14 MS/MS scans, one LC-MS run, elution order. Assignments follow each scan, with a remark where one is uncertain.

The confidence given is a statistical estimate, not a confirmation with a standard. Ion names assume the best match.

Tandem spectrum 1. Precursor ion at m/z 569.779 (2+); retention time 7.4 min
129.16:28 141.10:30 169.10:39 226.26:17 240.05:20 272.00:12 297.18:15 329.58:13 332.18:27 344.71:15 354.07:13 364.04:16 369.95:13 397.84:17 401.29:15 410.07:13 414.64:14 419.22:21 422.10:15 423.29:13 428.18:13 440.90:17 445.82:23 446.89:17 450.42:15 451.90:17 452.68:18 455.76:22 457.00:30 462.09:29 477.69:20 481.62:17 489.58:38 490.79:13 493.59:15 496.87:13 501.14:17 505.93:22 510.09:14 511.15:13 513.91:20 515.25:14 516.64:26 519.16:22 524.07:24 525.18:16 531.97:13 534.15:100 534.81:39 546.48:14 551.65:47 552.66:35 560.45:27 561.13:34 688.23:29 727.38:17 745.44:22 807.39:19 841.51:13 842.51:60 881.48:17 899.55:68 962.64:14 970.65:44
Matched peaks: 129.16: y1-H2O, 141.10: a2, 169.10: b2, 240.05: b3, 297.18: b4, 332.18: y4, 344.71: y8²⁺, 450.42: y11²⁺, 534.15: y6, 561.13: prec-H2O²⁺, 688.23: y8, 727.38: y9-H2O, 745.44: y9, 807.39: b10, 842.51: y10, 881.48: y11-H2O, 899.55: y11, 970.65: y12
Assignment: APAGPGPGSN(+0.98)GGAK
Chance of being right: 85%
Calculated monoisotopic mass: 1137.5415 Da | Species: Toxoplasma gondii | Measured neutral mass: 1137.543 Da | Order taken from the database: A1-P2, P7-G8, S9-N10, G11-K14

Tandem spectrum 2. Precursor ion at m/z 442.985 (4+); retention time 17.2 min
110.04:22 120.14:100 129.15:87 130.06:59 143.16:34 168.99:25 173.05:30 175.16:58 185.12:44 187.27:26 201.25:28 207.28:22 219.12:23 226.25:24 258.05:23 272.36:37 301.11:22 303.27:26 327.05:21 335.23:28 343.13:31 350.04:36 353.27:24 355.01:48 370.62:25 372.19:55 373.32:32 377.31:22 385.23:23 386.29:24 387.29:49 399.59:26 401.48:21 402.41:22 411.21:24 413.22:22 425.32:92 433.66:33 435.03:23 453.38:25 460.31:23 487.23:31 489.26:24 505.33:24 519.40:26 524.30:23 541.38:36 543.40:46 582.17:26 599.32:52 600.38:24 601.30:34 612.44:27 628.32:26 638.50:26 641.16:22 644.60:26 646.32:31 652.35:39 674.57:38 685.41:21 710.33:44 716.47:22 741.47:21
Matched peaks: 143.16: b2, 175.16: y1, 207.28: b5²⁺, 272.36: y2, 413.22: b5, 487.23: y4, 524.30: b6-NH3, 541.38: b6, 600.38: y5
Assignment: AAAKAQEEEAAVLQSPR
Chance of being right: 90%
Calculated monoisotopic mass: 1767.9115 Da | Measured neutral mass: 1767.911 Da | Order taken from the database: A3-A5, E7-V12, Q14-S15

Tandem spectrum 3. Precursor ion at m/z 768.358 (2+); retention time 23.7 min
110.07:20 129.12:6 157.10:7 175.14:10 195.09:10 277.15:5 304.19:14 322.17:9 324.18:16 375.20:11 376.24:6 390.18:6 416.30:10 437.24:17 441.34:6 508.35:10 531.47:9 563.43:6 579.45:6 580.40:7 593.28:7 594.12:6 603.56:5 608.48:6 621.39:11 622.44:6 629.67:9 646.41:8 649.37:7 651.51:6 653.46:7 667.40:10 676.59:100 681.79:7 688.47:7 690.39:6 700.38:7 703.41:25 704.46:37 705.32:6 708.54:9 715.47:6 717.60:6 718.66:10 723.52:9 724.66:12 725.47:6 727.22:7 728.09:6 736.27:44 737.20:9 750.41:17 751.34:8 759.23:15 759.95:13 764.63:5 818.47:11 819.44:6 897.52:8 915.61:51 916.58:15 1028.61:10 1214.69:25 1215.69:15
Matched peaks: 110.07: imm(H), 175.14: y1, 304.19: b3-H2O, 322.17: b3, 416.30: y4, 508.35: b5, 531.47: y5, 579.45: y11²⁺, 621.39: b6, 622.44: b6 M+1, 646.41: y6, 667.40: y13-H2O²⁺, 676.59: y13²⁺, 690.39: a7, 700.38: b7-H2O, 703.41: y7, 818.47: y8, 819.44: y8 M+1, 897.52: y9-H2O, 915.61: y9, 916.58: y9 M+1, 1028.61: y10, 1214.69: y12, 1215.69: y12 M+1
Assignment: SPHGELPN(+0.98)GDDAVAR
Chance of being right: 98%
Calculated monoisotopic mass: 1534.7012 Da | Species: Toxoplasma gondii | Measured neutral mass: 1534.701 Da | Order taken from the database: S1-P2, A12-A14

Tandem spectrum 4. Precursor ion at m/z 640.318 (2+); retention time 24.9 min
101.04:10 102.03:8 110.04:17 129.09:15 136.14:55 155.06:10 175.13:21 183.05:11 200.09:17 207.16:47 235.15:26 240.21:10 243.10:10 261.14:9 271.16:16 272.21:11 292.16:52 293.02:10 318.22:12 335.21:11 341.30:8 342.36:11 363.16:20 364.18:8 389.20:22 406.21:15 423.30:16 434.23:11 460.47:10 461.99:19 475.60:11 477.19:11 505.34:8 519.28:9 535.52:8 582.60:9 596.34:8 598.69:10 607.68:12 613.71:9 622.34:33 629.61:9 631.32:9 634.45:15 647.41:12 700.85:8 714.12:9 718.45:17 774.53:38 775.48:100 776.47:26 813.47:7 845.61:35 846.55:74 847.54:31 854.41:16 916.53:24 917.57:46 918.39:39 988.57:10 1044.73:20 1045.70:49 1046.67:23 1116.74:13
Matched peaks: 175.13: y1, 207.16: a2, 235.15: b2, 292.16: b3, 335.21: a4, 363.16: b4, 406.21: a5, 434.23: b5, 505.34: b6, 631.32: prec-H2O²⁺, 647.41: y5, 718.45: y6, 775.48: y7, 776.47: y7 M+1, 846.55: y8, 847.54: y8 M+1, 917.57: y9, 988.57: y10, 1045.70: y11, 1046.67: y11 M+1, 1116.74: y12
Assignment: YAGAAAGAETIQ(+0.98)R
Chance of being right: 95%
Calculated monoisotopic mass: 1278.6204 Da | Species: Toxoplasma gondii | Measured neutral mass: 1278.621 Da | Order taken from the database: E9-Q12

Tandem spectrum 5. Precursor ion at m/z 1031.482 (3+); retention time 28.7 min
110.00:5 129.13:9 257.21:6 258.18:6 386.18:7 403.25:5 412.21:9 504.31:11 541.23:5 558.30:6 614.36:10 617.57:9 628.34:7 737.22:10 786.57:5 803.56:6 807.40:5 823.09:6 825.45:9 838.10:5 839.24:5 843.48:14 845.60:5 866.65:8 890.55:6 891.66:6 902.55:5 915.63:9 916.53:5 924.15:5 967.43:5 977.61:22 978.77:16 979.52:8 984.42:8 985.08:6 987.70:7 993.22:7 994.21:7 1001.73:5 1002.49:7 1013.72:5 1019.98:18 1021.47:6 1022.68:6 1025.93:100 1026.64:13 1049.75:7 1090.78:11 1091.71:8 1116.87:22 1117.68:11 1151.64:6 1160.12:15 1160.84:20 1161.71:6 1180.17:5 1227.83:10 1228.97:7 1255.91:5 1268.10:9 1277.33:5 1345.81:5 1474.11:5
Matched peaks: no ion series assigned
Assignment: unidentified
Measured neutral mass: 3091.424 Da

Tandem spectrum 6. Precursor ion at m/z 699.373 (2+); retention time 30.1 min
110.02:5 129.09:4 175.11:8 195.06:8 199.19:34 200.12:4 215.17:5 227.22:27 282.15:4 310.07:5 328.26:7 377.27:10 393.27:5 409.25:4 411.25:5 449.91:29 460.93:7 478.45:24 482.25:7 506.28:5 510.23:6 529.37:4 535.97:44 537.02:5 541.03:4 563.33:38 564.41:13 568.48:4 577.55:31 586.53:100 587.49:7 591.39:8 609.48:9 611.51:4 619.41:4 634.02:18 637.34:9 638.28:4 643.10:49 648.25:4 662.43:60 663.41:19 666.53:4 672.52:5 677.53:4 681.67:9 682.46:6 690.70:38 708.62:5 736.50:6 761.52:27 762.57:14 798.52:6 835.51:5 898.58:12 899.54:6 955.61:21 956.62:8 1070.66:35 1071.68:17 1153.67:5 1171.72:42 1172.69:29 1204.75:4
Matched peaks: 110.02: imm(H), 175.11: y1, 199.19: a2, 227.22: b2, 328.26: b3, 377.27: y3, 449.91: y8²⁺, 478.45: y9²⁺, 482.25: b5-H2O, 506.28: y4, 535.97: y10²⁺, 563.33: y5, 564.41: y5 M+1, 577.55: y11-H2O²⁺, 586.53: y11²⁺, 609.48: a6, 619.41: b6-H2O, 634.02: y12-H2O²⁺, 637.34: b6, 638.28: b6 M+1, 643.10: y12²⁺, 662.43: y6, 663.41: y6 M+1, 690.70: prec-H2O²⁺, 736.50: b7, 761.52: y7, 762.57: y7 M+1, 835.51: b8, 898.58: y8, 899.54: y8 M+1, 955.61: y9, 956.62: y9 M+1, 1070.66: y10, 1071.68: y10 M+1, 1153.67: y11-H2O, 1171.72: y11, 1172.69: y11 M+1
Assignment: ILTN(+0.98)GHVVGETTR
Chance of being right: 99%
Calculated monoisotopic mass: 1396.7310 Da | Species: Toxoplasma gondii | Measured neutral mass: 1396.731 Da | Order taken from the database: none

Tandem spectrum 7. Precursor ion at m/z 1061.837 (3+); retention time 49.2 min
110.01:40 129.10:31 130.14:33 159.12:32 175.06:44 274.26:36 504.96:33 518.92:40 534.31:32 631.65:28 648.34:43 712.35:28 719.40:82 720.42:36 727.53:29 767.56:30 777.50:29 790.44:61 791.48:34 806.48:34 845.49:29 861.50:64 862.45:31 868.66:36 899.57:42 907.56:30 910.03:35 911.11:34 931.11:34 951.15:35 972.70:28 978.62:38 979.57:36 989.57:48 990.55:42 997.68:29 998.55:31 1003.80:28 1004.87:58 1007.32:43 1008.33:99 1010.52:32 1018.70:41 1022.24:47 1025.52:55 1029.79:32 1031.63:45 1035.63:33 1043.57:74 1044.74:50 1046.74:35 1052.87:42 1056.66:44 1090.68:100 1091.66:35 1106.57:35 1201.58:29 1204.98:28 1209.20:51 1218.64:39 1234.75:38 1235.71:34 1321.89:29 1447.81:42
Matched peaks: 159.12: imm(W), 534.31: y5, 648.34: y6, 719.40: y7, 720.42: y7 M+1, 790.44: y8, 791.48: y8 M+1, 806.48: b7, 861.50: y9, 862.45: y9 M+1, 868.66: b15²⁺, 907.56: b8, 978.62: b9, 989.57: y10, 1090.68: y11, 1091.66: y11 M+1, 1106.57: b10, 1201.58: y12-NH3, 1218.64: y12, 1234.75: b11, 1235.71: b11 M+1, 1321.89: b12, 1447.81: y14
Assignment: KPSTTQYTAQQSNNWTQQTQAAANSGGWK at M+1
Chance of being right: 99%
Calculated monoisotopic mass: 3181.4813 Da | Species: Toxoplasma gondii | Measured neutral mass: 3182.489 Da (M+1 peak) | Order taken from the database: K1-Y7, N13-W15, T16-Q17, S25-K29

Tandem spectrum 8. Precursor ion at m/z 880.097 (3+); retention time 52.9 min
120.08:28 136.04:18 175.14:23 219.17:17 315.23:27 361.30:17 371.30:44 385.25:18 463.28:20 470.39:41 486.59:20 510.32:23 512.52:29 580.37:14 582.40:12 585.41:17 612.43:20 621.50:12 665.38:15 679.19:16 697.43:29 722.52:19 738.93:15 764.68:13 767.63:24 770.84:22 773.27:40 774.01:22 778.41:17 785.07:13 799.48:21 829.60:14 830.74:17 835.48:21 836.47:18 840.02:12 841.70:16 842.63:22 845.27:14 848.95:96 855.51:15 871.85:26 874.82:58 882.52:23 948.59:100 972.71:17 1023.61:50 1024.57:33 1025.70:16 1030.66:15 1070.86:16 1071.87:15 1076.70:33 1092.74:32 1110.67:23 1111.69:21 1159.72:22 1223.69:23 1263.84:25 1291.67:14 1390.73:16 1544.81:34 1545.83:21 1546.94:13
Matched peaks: 120.08: imm(F), 136.04: imm(Y), 175.14: y1, 219.17: a2, 361.30: b3, 512.52: y9²⁺, 773.27: y14²⁺, 829.60: y15²⁺, 855.51: y7, 1023.61: y9, 1024.57: y9 M+1, 1076.70: b10-NH3, 1110.67: y10, 1544.81: y14, 1545.83: y14 M+1
Assignment: FVNAM(+15.99)QSSVLPSSYSPASSQHLQR at M+1
Chance of being right: 90%
Calculated monoisotopic mass: 2636.2653 Da | Species: Toxoplasma gondii | Measured neutral mass: 2637.269 Da (M+1 peak) | Order taken from the database: F1-N3, A4-V9, P11-Y14, P16-A17, S18-Q23

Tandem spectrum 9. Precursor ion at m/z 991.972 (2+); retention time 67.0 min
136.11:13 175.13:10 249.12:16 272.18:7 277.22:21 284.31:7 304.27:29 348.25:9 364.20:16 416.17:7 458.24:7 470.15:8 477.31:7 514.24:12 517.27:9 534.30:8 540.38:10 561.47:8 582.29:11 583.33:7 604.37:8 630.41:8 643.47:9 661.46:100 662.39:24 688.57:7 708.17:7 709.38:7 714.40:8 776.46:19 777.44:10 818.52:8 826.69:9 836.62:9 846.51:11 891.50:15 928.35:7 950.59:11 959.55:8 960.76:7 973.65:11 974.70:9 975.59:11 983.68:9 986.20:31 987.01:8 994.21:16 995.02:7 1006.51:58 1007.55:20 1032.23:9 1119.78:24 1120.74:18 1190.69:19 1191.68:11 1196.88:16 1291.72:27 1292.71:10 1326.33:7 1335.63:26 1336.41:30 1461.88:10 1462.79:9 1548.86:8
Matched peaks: 136.11: imm(Y), 249.12: a2, 277.22: b2, 348.25: b3, 364.20: y3, 477.31: y4, 561.47: b6-H2O, 643.47: y6-H2O, 661.46: y6, 662.39: y6 M+1, 776.46: y7, 777.44: y7 M+1, 818.52: y16²⁺, 846.51: b9-H2O, 891.50: y8, 959.55: b10-H2O, 1006.51: y9, 1007.55: y9 M+1, 1190.69: y11, 1191.68: y11 M+1, 1291.72: y12, 1292.71: y12 M+1, 1461.88: y14, 1462.79: y14 M+1, 1548.86: y15
Assignment: LYASSGLTAIN(+0.98)DDPSLGC(+57.02)K
Chance of being right: 98%
Calculated monoisotopic mass: 1981.9303 Da | Species: Toxoplasma gondii | Measured neutral mass: 1981.929 Da | Order taken from the database: L1-Y2, G6-L7, A9-I10, P14-S15, G17-K19

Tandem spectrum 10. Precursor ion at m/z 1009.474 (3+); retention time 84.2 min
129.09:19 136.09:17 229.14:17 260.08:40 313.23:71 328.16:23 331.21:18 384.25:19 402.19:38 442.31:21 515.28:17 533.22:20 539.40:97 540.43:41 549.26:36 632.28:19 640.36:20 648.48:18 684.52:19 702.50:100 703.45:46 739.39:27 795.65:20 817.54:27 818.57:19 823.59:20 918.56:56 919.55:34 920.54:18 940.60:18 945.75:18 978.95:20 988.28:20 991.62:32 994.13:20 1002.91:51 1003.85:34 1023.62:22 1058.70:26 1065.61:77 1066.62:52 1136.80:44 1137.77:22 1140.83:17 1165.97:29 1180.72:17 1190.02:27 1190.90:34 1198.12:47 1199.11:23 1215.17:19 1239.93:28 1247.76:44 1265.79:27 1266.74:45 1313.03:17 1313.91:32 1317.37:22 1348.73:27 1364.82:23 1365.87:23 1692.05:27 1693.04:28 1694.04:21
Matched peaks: 136.09: imm(Y), 260.08: b3, 313.23: b4-H2O, 331.21: b4, 384.25: b5-H2O, 402.19: b5, 442.31: y4, 515.28: b6-H2O, 533.22: b6, 539.40: y5, 540.43: y5 M+1, 632.28: b7, 684.52: y6-H2O, 702.50: y6, 703.45: y6 M+1, 817.54: y7, 918.56: y8, 919.55: y8 M+1, 1002.91: y18²⁺, 1065.61: y9, 1066.62: y9 M+1, 1136.80: y10, 1137.77: y10 M+1, 1140.83: y20²⁺, 1198.12: y21²⁺, 1247.76: y22²⁺, 1265.79: y11, 1313.03: y23²⁺, 1348.73: y24²⁺, 1364.82: y12, 1365.87: y12 M+1, 1692.05: y15, 1693.04: y15 M+1
Assignment: SGDAAMVN(+0.98)M(+15.99)EPSKPMVVEAFTDYPPLGR
Chance of being right: 80%
Measured neutral mass: 3025.400 Da

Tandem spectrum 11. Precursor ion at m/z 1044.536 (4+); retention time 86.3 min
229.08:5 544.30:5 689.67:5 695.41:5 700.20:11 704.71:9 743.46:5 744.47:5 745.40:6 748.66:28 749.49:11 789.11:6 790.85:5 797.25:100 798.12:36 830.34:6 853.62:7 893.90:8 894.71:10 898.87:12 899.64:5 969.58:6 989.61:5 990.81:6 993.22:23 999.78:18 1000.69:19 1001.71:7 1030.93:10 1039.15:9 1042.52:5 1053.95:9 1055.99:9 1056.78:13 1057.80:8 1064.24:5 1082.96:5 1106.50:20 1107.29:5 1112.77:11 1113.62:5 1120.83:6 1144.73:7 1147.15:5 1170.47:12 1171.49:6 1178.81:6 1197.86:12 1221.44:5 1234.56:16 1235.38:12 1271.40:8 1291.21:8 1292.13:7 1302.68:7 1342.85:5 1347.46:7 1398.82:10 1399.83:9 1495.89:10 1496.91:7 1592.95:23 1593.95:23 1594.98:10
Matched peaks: 229.08: b2, 695.41: b6-H2O, 700.20: y13²⁺, 704.71: b18³⁺, 743.46: y6, 748.66: y14²⁺, 797.25: y15²⁺, 853.62: y16²⁺, 999.78: b17²⁺, 1000.69: y9, 1001.71: y9 M+1, 1055.99: b18²⁺, 1112.77: b19²⁺, 1170.47: b20²⁺, 1234.56: b21²⁺, 1342.85: b11, 1398.82: y13, 1399.83: y13 M+1, 1495.89: y14, 1496.91: y14 M+1, 1592.95: y15, 1593.95: y15 M+1
Assignment: DLIKDQYESIHPVM(+15.99)TPNILDQIPPPSTLSAVGPNHYR at M+3
Chance of being right: 80%
Other candidates: DLIKDQYESIHPVM(+15.99)TPN(+0.98)ILDQIPPPSTLSAVGPNHYR at M+2, probability 10%
Deamidation and a 13C precursor both add about 1 Da.
Species: Toxoplasma gondii | Measured neutral mass: 4174.115 Da (M+3 peak)

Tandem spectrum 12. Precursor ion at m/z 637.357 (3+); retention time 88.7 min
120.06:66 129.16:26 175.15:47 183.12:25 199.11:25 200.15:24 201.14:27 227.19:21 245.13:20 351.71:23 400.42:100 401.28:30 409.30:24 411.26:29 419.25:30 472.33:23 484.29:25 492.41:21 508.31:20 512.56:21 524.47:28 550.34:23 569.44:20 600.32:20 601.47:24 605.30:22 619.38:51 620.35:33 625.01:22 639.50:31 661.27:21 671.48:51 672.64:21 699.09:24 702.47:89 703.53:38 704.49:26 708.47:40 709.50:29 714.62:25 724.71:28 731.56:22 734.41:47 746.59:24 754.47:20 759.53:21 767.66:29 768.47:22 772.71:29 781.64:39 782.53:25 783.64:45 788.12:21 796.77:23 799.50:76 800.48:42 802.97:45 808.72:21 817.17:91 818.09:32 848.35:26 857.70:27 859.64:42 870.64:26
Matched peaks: 120.06: imm(F), 175.15: y1, 201.14: y3²⁺, 400.42: y7²⁺, 401.28: y3, 472.33: y4, 484.29: y9²⁺, 600.32: y5, 601.47: y11²⁺, 671.48: y6, 672.64: y6 M+1, 708.47: b7, 783.64: y15²⁺, 799.50: y7, 800.48: y7 M+1, 870.64: y8
Assignment: LTEPPLGFSPAQAQALLR at M+1
Chance of being right: 99%
Calculated monoisotopic mass: 1908.0469 Da | Species: Toxoplasma gondii | Measured neutral mass: 1909.049 Da (M+1 peak) | Order taken from the database: L1-E3, P4-G7, F8-S9

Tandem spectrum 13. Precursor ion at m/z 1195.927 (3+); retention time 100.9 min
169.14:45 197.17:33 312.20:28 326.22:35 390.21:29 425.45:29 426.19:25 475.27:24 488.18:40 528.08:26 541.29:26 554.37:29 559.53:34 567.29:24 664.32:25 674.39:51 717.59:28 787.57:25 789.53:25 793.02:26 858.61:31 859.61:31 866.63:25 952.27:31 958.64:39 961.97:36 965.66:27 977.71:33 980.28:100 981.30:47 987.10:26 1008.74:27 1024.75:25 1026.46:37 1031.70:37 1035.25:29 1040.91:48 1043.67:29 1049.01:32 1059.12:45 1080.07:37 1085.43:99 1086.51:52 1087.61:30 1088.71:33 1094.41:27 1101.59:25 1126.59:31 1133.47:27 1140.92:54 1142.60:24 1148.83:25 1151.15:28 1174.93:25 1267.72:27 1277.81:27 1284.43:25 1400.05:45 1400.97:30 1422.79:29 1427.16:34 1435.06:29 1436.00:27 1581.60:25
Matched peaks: 326.22: b3, 425.45: b4, 488.18: y4, 674.39: y5, 787.57: b7, 789.53: y6, 858.61: b8, 980.28: y15²⁺, 1008.74: b18²⁺, 1085.43: y17²⁺, 1088.71: b10, 1400.05: y23²⁺, 1422.79: y11, 1435.06: y24²⁺
Assignment: LDPVYQAATETVQPLPYEFFTEQKDWQNVK at M+1
Chance of being right: 90%
Calculated monoisotopic mass: 3583.7511 Da | Species: Toxoplasma gondii | Measured neutral mass: 3584.759 Da (M+1 peak) | Order taken from the database: L1-P3, Y5-Q6, T9-E10, T11-Q13, P14-L15, P16-E18, F20-K24, Q27-K30

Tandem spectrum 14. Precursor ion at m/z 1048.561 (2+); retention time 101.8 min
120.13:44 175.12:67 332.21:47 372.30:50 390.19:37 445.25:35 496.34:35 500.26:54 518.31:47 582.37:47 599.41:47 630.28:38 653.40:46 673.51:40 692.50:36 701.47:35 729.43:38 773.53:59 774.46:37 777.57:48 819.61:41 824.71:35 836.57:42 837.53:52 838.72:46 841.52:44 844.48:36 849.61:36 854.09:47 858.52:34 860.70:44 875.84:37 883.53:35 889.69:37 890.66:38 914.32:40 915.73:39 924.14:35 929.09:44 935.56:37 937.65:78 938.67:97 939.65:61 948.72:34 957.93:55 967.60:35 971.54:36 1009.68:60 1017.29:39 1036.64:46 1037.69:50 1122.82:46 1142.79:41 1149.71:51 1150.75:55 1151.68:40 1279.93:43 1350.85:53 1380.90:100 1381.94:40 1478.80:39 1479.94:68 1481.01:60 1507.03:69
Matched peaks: 175.12: y1, 372.30: b3-H2O, 390.19: b3, 500.26: b4-H2O, 518.31: b4, 599.41: b5-H2O, 836.57: y7, 937.65: y8, 1036.64: y9, 1149.71: y10, 1478.80: y13
Assignment: ELM(+15.99)QVVTELVTGNYTIIR at M+1
Chance of being right: 90%
Calculated monoisotopic mass: 2094.1031 Da | Species: Toxoplasma gondii | Measured neutral mass: 2095.107 Da (M+1 peak) | Order taken from the database: E1-M3, V6-E8, G12-I17

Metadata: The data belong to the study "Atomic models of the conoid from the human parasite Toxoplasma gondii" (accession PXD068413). This one is from Toxoplasma gondii. Isolated conoid preparation run on 12% Bis-Tris SDS-PAGE, lanes cut into three sections and pooled, in-gel trypsin digestion; 2 h gradient on C18 CSH nanocolumn, Orbitrap Eclipse OT-IT-HCD. Digested with trypsin. Instrument of acquisition: Orbitrap Eclipse. Low-resolution MS/MS; allow 0.5 m/z on fragment masses.